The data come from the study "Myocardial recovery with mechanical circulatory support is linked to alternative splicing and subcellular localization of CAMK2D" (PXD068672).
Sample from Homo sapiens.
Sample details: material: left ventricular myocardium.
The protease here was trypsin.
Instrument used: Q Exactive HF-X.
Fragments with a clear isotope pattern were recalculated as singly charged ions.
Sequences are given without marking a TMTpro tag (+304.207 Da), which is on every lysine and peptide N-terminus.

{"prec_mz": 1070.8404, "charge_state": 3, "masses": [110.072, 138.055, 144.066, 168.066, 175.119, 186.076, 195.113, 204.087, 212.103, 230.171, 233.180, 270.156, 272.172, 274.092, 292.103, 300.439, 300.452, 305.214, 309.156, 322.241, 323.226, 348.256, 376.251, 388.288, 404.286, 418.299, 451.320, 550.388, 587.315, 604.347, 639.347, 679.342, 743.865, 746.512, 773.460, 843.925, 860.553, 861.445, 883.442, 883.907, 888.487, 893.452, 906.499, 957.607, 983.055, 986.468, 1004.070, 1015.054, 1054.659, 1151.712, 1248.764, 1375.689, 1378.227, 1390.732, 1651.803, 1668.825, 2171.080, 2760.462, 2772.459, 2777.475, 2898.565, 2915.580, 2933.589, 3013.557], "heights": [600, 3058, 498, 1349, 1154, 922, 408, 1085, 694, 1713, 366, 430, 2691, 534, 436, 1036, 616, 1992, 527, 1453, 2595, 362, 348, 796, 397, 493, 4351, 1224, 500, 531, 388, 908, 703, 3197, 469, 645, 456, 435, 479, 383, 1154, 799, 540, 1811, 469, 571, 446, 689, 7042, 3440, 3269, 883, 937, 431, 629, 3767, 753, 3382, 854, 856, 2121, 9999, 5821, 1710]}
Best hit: AGT(+79.97)RTDS(+79.97)REDEIS(+79.97)PPPPNPVVK (tentative); alternatively AGTRT(+79.97)DS(+79.97)REDEIS(+79.97)PPPPNPVVK (doubtful)
The doubt is over which residue is modified.
Measured neutral mass: 3209.499 Da
Annotation for the leading candidate: 1054.659 (y7), 451.320 (y1), 1151.712 (y8), 1248.764 (y9), 746.512 (y4), 305.214 (cleaved tag), 957.607 (y6), 550.388 (y2), 888.487 (b6-98), 986.468 (b6), 604.347 (PPNPVV internal), 309.156 (PPN internal), 773.460 (b5-98), 860.553 (y5), 348.256 (a1), 376.251 (b1)